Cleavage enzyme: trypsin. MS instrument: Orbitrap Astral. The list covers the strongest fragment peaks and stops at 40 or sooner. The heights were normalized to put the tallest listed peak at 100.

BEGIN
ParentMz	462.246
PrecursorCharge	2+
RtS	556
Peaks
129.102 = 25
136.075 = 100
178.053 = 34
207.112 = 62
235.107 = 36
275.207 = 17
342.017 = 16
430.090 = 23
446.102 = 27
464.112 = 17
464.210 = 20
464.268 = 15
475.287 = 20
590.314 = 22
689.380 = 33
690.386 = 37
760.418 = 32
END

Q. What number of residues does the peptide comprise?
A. Residue count: 8.

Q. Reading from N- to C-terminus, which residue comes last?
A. Lysine, written K.

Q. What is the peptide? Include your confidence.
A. YAVDAEKK [99%]

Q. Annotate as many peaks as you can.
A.
- 129.102: y1-18
- 136.075: imm(Y)
- 207.112: a2
- 235.107: b2
- 275.207: y2
- 475.287: y4
- 590.314: y5
- 689.380: y6
- 760.418: y7

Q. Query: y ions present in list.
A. y2, y4, y5, y6 and y7.

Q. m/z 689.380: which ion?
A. The peak at m/z 689.380 is the ion y6, which here means the last 6 residues (VDAEKK), charge 1+.